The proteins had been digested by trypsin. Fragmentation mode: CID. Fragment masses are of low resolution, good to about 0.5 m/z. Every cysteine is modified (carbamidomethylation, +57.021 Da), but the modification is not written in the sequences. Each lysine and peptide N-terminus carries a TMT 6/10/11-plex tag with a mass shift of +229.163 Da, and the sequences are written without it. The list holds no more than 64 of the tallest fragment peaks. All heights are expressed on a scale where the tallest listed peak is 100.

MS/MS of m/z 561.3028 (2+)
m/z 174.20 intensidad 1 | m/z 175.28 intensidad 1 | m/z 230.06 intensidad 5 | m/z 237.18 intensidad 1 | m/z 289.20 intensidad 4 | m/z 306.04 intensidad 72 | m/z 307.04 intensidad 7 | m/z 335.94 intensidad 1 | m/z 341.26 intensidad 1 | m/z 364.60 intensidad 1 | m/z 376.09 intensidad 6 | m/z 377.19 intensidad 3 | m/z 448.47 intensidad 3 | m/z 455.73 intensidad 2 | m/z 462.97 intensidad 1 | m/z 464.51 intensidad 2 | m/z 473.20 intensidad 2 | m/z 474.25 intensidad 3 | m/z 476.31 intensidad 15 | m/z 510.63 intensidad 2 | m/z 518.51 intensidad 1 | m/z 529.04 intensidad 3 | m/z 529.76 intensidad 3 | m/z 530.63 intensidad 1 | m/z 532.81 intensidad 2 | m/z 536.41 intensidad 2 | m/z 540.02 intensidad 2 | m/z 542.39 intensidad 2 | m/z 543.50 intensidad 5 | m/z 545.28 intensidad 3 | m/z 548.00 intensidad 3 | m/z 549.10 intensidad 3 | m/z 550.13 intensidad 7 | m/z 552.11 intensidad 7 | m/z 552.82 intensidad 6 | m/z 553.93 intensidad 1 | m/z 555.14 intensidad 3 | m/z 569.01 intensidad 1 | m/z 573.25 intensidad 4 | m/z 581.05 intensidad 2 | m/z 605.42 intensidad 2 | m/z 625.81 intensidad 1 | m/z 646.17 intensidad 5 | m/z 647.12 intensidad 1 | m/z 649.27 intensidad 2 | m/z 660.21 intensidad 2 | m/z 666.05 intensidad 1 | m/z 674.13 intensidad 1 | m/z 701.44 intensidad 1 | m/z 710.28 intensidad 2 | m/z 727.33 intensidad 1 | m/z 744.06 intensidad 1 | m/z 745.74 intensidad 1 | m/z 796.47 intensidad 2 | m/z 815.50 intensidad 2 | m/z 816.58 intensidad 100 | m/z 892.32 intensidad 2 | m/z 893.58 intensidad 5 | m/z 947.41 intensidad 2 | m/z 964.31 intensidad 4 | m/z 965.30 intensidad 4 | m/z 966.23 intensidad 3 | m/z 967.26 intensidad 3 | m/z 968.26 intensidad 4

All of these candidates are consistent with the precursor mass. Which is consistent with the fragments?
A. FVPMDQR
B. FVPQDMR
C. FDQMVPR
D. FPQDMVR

B.

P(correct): 0.98
Assigned peaks:
- y2, 306.04
- y4, 549.10
- y5, 646.17
- b2, 476.31
- b3, 573.25
- b5, 816.58
- b6, 947.41
- y2-NH3, 289.20
- b3-H2O, 555.14
- a3, 545.28
- y5 13C, 647.12